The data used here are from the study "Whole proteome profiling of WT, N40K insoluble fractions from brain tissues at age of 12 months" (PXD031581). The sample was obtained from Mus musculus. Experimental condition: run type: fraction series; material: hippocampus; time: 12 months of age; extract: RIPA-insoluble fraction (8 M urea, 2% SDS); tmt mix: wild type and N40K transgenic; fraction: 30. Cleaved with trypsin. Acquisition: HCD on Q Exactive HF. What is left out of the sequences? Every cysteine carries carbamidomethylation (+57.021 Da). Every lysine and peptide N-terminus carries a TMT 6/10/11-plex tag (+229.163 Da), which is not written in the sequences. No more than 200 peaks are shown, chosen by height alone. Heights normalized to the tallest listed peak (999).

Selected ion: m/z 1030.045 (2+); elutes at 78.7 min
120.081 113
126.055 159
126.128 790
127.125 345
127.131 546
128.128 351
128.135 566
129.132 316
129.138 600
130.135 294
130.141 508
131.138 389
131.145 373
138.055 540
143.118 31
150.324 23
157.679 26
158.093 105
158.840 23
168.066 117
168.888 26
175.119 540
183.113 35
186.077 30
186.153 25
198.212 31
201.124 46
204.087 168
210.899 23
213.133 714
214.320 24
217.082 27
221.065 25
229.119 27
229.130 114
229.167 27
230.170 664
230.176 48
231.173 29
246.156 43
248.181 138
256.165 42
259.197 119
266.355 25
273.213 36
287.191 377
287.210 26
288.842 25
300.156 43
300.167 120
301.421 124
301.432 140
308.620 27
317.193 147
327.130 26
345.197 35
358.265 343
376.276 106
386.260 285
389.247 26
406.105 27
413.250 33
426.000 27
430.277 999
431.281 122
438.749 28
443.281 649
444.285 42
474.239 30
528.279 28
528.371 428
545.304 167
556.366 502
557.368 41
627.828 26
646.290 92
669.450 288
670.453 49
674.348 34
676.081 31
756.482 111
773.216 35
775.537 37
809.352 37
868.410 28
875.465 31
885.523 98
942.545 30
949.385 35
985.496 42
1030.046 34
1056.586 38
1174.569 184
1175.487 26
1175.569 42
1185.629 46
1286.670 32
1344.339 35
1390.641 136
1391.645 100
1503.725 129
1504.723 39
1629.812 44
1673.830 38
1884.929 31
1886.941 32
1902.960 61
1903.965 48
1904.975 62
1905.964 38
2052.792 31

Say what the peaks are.
126.128 reporter ion | 127.125 reporter ion | 127.131 reporter ion | 128.128 reporter ion | 128.135 reporter ion | 129.132 reporter ion | 129.138 reporter ion | 130.135 reporter ion | 130.141 reporter ion | 131.138 reporter ion | 131.145 reporter ion | 158.093 y1-NH3+ | 175.119 y1+ | 183.113 internal IS-H2O | 201.124 internal IS | 217.082 internal SE | 229.119 internal VE | 229.130 y2-NH3+ | 230.170 whole tag | 231.173 whole tag isotope | 246.156 y2+ | 256.165 internal IAA | 259.197 a1+ | 287.191 b1+ | 300.156 internal DIA | 300.167 y3-NH3+ | 317.193 y3+ | 358.265 a2+ | 386.260 b2+ | 413.250 y4-NH3+ | 430.277 y4+ | 431.281 y4+ isotope | 443.281 b3+ | 444.285 b3+ isotope | 528.279 y5-NH3+ | 528.371 a4+ | 545.304 y5+ | 556.366 b4+ | 557.368 b4+ isotope | 669.450 b5+ | 670.453 b5+ isotope | 674.348 y6+ | 756.482 b6+ | 885.523 b7+ | 942.545 b8+ | 985.496 y9-H2O+ | 1030.046 prec++ | 1056.586 b9+ | 1174.569 y11+ | 1175.569 y11+ isotope | 1185.629 b10+ | 1286.670 b11+ | 1390.641 y13+ | 1391.645 y13+ isotope | 1503.725 y14+ | 1504.723 y14+ isotope | 1629.812 b14+ | 1673.830 y16+

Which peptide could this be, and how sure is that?
GVGIISEGNETVEDIAAR
Chance of being right: 99%

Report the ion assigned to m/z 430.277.
The peak at m/z 430.277 comes from y4+, that is, the last 4 residues (IAAR), charge 1+.

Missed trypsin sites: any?
The peptide contains none.

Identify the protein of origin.
Sodium/potassium-transporting ATPase subunit alpha-1 (Atp1a1, Q8VDN2), residues 630 to 647 (not unique: other genes encoding it, 2).